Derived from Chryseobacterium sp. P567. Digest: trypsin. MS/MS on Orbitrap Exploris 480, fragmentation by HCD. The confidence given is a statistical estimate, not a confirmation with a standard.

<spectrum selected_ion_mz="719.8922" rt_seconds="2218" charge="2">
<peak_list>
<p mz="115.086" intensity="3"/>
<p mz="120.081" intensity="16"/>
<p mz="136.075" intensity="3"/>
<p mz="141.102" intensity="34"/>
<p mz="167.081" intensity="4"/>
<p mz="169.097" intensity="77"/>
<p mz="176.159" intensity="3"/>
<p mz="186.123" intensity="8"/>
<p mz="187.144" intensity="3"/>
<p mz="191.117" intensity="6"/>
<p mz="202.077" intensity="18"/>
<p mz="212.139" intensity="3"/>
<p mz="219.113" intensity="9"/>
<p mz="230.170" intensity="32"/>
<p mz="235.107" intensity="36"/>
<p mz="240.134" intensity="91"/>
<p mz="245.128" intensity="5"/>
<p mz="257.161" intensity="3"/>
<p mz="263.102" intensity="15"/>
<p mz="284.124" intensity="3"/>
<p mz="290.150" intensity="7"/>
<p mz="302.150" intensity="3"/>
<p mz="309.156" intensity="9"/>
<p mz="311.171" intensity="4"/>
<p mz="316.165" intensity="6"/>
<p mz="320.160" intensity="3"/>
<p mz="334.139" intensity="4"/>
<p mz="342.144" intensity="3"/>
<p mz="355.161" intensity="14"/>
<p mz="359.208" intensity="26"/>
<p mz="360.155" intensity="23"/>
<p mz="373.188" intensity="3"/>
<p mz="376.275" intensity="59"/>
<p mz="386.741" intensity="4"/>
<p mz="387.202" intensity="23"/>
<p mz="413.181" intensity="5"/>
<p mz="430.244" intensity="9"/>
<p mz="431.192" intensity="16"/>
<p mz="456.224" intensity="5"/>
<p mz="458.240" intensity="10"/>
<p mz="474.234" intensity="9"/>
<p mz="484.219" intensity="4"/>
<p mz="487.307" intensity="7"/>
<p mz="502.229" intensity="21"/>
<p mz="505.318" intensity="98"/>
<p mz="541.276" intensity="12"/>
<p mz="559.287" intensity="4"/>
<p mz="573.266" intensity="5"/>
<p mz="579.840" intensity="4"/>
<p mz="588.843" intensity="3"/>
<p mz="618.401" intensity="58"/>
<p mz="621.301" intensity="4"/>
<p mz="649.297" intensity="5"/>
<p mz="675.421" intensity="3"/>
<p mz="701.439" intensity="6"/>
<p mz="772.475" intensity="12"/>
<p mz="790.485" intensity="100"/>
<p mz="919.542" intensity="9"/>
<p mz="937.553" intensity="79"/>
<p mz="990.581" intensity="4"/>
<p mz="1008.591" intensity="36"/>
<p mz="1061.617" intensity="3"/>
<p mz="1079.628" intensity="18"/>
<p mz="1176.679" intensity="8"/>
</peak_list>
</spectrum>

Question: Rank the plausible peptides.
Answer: DFPAAFATIEK(tmt) (near certain)

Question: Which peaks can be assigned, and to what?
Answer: {"790.485": "y5", "505.318": "y2", "240.134": "internal PAA", "937.553": "y6", "169.097": "internal PA", "376.275": "y1", "618.401": "y3", "235.107": "a2", "1008.591": "y7", "141.102": "internal PA-CO", "230.170": "cleaved tag", "387.202": "internal FPAA", "360.155": "b3", "502.229": "b5", "1079.628": "y8", "431.192": "b4", "120.081": "immonium F", "263.102": "b2", "772.475": "y5-H2O", "458.240": "internal PAAFA", "219.113": "internal AF", "919.542": "y6-H2O", "474.234": "a5", "1176.679": "y9", "290.150": "internal AAF", "487.307": "y2-H2O", "701.439": "y4-H2O", "316.165": "internal FPA", "191.117": "internal AF-CO", "245.128": "internal FP", "413.181": "b4-H2O", "649.297": "b6", "559.287": "internal PAAFAT", "990.581": "y7-H2O", "579.840": "y9-H2O++", "484.219": "b5-H2O", "621.301": "a6", "386.741": "y5-H2O++", "302.150": "internal FAT-H2O", "588.843": "y9++", "342.144": "b3-H2O", "320.160": "internal FAT", "1061.617": "y8-H2O"}

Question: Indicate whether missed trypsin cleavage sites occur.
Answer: It has none.

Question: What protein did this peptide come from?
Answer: RNA ligase (ATP) (EG352_19350, A0AAD1DWQ0, Chryseobacterium indologenes), residues 300 to 310.

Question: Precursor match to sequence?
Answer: Using the theoretical m/z of 719.8926, one obtains an error of -0.6 ppm.

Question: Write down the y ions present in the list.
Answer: y1, y2, y3, y5, y6, y7, y8 and y9.